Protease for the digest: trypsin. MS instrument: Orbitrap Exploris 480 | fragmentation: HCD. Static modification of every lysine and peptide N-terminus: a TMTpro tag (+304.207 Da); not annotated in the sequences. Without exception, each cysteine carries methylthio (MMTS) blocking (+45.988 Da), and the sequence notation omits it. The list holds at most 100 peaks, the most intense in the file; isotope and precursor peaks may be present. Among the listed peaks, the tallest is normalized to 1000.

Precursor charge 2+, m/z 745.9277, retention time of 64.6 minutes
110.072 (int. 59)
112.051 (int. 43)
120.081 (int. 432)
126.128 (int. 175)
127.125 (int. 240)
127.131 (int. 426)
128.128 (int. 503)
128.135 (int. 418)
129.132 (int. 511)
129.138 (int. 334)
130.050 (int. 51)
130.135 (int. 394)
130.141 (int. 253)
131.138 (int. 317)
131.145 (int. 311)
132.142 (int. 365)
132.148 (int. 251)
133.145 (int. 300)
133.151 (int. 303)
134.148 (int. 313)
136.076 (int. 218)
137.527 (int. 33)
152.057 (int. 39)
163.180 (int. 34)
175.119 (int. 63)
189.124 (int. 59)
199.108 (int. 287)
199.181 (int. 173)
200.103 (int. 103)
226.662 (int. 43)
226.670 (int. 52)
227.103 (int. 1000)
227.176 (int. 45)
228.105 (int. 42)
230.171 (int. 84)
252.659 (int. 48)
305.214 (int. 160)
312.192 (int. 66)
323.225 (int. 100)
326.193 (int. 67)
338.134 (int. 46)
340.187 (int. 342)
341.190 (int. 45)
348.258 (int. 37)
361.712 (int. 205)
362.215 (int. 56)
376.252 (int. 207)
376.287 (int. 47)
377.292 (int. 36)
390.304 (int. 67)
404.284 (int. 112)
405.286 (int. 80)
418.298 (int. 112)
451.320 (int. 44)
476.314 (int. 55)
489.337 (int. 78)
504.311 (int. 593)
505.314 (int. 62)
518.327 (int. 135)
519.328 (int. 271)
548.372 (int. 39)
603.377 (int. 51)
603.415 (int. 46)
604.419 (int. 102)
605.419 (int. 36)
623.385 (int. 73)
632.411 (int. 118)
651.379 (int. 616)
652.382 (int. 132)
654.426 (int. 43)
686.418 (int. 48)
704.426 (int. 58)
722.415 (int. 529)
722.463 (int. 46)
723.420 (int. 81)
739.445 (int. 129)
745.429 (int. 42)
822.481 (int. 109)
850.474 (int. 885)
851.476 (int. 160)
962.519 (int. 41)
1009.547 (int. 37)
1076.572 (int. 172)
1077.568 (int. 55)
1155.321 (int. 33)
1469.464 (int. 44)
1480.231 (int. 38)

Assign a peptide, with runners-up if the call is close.
AQFAQPEILIG, 99%

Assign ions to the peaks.
189.124	y2
376.252	b1
504.311	b2
651.379	b3
722.415	b4
850.474	b5
1076.572	b7
822.481	y8-H2O
348.258	a1
476.314	a2
623.385	a3
199.108	int PE-CO
199.181	int IL-CO
200.103	int AQ
227.103	int PE
227.176	int IL
340.187	int PEI
120.081	Imm-F
305.214	cleaved tag
126.128	reporter
127.125	reporter
127.131	reporter
128.128	reporter
128.135	reporter
129.132	reporter
129.138	reporter
130.135	reporter
130.141	reporter
131.138	reporter
131.145	reporter
132.142	reporter
132.148	reporter
133.145	reporter
133.151	reporter
134.148	reporter
228.105	int PE M+1
341.190	int PEI M+1
505.314	b2 M+1
652.382	b3 M+1
723.420	b4 M+1
851.476	b5 M+1
1077.568	b7 M+1

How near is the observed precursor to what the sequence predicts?
The error is -3.8 ppm, given a calculated m/z of 745.9305.